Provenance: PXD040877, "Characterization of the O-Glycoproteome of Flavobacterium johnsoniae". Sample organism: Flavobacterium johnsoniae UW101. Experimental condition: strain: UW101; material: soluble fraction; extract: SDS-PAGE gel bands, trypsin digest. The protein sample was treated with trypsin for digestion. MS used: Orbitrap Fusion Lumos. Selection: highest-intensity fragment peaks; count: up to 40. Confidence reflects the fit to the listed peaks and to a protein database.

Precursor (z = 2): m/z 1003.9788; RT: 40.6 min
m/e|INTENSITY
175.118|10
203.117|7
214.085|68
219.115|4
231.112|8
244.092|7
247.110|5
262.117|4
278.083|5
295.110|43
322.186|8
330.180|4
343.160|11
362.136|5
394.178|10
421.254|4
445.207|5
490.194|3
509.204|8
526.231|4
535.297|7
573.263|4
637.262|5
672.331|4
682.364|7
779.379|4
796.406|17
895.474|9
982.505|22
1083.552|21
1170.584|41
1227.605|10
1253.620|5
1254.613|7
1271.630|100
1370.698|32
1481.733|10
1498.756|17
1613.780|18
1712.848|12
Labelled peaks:
175.118: y1 +R
322.186: y2 +F
421.254: y3 +V
535.297: y4 +N
682.364: y5 +F
796.406: y6 +N
895.474: y7 +V
982.505: y8 +S
1083.552: y9 +T
1170.584: y10 +S
1271.630: y11 +T
1370.698: y12 +V
1498.756: y13 +Q
1613.780: y14 +D
1712.848: y15 +V
295.110: b2 +FM[Oxidation]
394.178: b3 +V
509.204: b4 +D
637.262: b5 +Q
779.379: y6-NH3
1253.620: y11-H2O
1254.613: y11-NH3
1481.733: y13-NH3
231.112: b2-CH4SO
330.180: b3-CH4SO
445.207: b4-CH4SO
573.263: b5-CH4SO
672.331: b6-CH4SO
219.115: int. M[Oxidation]V-CO
244.092: int. DQ
247.110: int. M[Oxidation]V
262.117: int. NF
343.160: int. VDQ
362.136: int. M[Oxidation]VD
490.194: int. M[Oxidation]VDQ
Candidate peptides:
- FM[Oxidation]VDQVTSTSVNFNVFR - 0.99
Explained intensity: 84%; Bond coverage: 15 of 16; From protein: RagB/SusD domain protein (Fjoh_0404, A5FMX2); Residues: 47-63; Taxon: Flavobacterium johnsoniae; Neutral mass: 2005.943 Da; Stretches of unproven order: F1-M2